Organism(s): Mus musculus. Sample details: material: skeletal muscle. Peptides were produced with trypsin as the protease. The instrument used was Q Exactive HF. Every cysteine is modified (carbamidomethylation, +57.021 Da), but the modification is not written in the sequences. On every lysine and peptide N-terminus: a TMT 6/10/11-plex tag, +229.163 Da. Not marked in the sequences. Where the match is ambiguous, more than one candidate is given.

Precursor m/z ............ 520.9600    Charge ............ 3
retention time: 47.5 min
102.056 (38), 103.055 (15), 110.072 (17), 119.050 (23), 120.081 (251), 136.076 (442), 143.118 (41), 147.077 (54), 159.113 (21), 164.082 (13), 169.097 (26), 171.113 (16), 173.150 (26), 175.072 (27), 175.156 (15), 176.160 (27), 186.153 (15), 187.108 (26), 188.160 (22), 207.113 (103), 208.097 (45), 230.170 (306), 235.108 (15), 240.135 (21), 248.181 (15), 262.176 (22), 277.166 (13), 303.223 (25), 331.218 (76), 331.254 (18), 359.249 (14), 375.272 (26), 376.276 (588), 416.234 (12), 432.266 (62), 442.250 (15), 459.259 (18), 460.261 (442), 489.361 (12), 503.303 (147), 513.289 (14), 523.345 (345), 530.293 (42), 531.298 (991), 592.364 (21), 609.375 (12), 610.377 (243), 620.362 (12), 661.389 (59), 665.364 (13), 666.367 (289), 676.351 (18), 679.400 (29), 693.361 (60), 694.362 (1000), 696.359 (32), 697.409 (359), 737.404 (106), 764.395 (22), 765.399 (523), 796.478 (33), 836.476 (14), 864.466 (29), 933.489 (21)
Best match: TEAYAVSSFK [90%]
Chemical formula: C66[13C]8H115N13[15N]2O21
Calculated mass: 1559.8601 Da
Precursor mass error: -1.2 ppm
Taxon: Mus musculus
Residues the ladder does not order: none
Ion assignments: 102.056 = Imm-E | 120.081 = Imm-F | 136.076 = Imm-Y | 143.118 = int. AV-CO | 147.077 = int. SS-CO | 159.113 = int. VS-CO | 169.097 = int. VS-H2O | 171.113 = int. AV | 175.072 = int. SS | 187.108 = int. VS | 207.113 = int. AY-CO | 230.170 = whole tag | 235.108 = int. AY | 262.176 = y2 2+ | 303.223 = a1 | 331.218 = b1 | 359.249 = y1-NH3 | 376.276 = y1 | 432.266 = a2 | 442.250 = b2-H2O | 460.261 = b2 | 503.303 = a3 | 513.289 = b3-H2O | 523.345 = y2 | 531.298 = b3 | 592.364 = y3-H2O | 610.377 = y3 | 666.367 = a4 | 676.351 = b4-H2O | 679.400 = y4-H2O | 694.362 = b4 | 697.409 = y4 | 737.404 = a5 | 765.399 = b5 | 796.478 = y5 | 836.476 = a6 | 864.466 = b6 | 933.489 = b7-H2O